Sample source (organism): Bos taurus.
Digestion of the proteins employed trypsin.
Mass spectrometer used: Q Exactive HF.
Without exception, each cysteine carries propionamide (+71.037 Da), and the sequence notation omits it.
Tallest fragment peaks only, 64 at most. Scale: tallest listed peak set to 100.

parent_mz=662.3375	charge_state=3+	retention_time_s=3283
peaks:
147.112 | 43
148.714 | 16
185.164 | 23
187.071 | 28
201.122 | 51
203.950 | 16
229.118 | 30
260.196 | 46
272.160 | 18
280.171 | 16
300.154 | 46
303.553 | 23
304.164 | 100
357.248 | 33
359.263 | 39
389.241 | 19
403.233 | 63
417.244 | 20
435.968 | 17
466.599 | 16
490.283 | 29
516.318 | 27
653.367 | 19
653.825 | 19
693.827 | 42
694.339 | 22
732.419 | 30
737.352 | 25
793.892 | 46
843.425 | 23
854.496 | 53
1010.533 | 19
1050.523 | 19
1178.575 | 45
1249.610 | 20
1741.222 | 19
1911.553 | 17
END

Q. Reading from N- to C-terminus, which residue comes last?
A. Lysine (K).

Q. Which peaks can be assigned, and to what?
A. 147.112 (y1), 187.071 (b2), 272.160 (a3), 300.154 (b3), 389.241 (y3), 490.283 (y4), 693.827 (y13^2), 732.419 (y6), 737.352 (y14^2), 793.892 (y15^2), 843.425 (y16^2), 1050.523 (y9), 1178.575 (y11), 1249.610 (y12)

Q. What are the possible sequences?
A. ADLVISHAGAGSCLETLEK
Conf.: 0.98

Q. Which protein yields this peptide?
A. UDP-N-acetylglucosamine transferase subunit ALG13 (LOC107132045, A0A3Q1M8G4), residues 232 to 250.

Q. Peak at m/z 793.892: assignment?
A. That peak, m/z 793.892, is y15^2: the last 15 residues (ISHAGAGSCLETLEK), charge 2+.